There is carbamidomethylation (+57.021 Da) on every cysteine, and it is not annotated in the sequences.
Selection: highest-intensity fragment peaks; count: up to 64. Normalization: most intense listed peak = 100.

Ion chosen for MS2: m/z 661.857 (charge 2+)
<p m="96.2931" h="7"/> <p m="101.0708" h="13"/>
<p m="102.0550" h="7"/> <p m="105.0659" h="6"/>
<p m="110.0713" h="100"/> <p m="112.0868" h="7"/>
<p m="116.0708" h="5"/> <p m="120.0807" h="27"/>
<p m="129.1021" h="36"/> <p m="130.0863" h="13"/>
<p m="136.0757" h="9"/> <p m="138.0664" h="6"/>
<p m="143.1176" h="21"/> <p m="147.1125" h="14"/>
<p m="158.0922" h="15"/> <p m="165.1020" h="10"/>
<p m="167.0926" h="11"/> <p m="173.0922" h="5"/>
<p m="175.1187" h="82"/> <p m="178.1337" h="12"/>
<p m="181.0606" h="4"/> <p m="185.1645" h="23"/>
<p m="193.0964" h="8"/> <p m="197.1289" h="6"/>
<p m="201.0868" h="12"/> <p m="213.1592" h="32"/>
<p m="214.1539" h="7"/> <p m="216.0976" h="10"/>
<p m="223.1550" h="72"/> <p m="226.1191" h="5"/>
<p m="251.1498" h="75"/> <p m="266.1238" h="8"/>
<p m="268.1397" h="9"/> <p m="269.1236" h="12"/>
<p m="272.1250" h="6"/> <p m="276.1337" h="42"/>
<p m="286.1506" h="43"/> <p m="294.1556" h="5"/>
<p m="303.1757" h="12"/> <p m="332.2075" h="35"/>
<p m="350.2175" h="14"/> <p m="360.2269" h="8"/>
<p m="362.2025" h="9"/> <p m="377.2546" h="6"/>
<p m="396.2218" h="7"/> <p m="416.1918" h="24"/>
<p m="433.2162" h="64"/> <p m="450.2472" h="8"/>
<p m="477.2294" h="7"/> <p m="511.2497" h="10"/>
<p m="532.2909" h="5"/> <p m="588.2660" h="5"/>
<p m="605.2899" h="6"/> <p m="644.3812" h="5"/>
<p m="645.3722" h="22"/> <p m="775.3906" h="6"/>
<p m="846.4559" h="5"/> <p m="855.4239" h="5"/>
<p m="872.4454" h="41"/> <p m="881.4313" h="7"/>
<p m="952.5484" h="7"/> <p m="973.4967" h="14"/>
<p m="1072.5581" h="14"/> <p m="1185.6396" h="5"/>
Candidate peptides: {"HLVTPGIQDSQK": "99%"}
Modifications: none; Chemical formula: C57H95N17O19; Calculated mass: 1321.6990 Da; Explained intensity: 45%; Bonds covered: 10 of 11; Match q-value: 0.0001; Source protein: Multidrug resistance protein MdtA (mdtA, Q8X7J5); Position in protein: 350-361; Organism: Escherichia coli; Residues the ladder does not order: S10-Q11
Fragment ions: imm(Q) 101.0708, imm(H) 110.0713, y1-H2O 129.1021, y1-NH3 130.0863, y1 147.1125, a2 223.1550, b2 251.1498, b6^2+ 303.1757, b3-H2O 332.2075, b3 350.2175, y3 362.2025, internal-PGIQ 396.2218, y4 477.2294, internal-PGIQD 511.2497, y5-NH3 588.2660, y5 605.2899, y7 775.3906, y8-NH3 855.4239, y8 872.4454, y9 973.4967, y10 1072.5581, y11 1185.6396

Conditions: organism=Escherichia coli. The peptides result from digestion with trypsin. Spectra were recorded on Q Exactive using HCD fragmentation.